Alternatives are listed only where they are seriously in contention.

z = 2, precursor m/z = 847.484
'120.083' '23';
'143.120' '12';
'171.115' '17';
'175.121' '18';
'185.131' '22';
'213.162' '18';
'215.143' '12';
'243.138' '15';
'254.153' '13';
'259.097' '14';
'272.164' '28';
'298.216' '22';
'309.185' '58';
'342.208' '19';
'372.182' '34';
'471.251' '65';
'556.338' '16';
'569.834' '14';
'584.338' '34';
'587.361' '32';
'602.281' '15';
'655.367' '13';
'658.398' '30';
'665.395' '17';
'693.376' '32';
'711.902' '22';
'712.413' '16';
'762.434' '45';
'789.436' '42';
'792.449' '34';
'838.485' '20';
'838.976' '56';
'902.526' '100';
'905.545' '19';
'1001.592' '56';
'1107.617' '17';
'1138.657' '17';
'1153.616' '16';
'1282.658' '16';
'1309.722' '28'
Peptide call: AVTLGNHVIMAPTTLR
Estimated probability: 99%
Modified residues: none
Formula: C74H128N22O21S
Calculated mass: 1692.9345 Da
Bond coverage: 10 of 15
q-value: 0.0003
Observed mass: 1692.953 Da
Annotated peaks:
'120.083' '23' none;
'143.120' '12' a2;
'171.115' '17' b2;
'175.121' '18' y1;
'185.131' '22' none;
'213.162' '18' VI internal;
'215.143' '12' TL internal;
'243.138' '15' none;
'254.153' '13' b3-H2O;
'259.097' '14' none;
'272.164' '28' b3;
'298.216' '22' none;
'309.185' '58' none;
'342.208' '19' none;
'372.182' '34' none;
'471.251' '65' none;
'556.338' '16' none;
'569.834' '14' y10 2+;
'584.338' '34' none;
'587.361' '32' y5;
'602.281' '15' none;
'655.367' '13' y12 2+;
'658.398' '30' y6;
'665.395' '17' none;
'693.376' '32' b7;
'711.902' '22' y13 2+;
'712.413' '16' none;
'762.434' '45' y14 2+;
'789.436' '42' y7;
'792.449' '34' b8;
'838.485' '20' precursor-H2O 2+;
'838.976' '56' precursor-NH3 2+;
'902.526' '100' y8;
'905.545' '19' b9;
'1001.592' '56' y9;
'1107.617' '17' b11;
'1138.657' '17' y10;
'1153.616' '16' none;
'1282.658' '16' none;
'1309.722' '28' y12

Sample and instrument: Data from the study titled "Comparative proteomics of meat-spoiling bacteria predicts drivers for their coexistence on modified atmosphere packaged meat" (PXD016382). Experimental condition: material: bacterial cells; medium: meat simulation medium; time: exponential growth phase. Proteolytic enzyme: trypsin. The peptide ions were fragmented by HCD; the mass spectrometer was Q Exactive HF-X.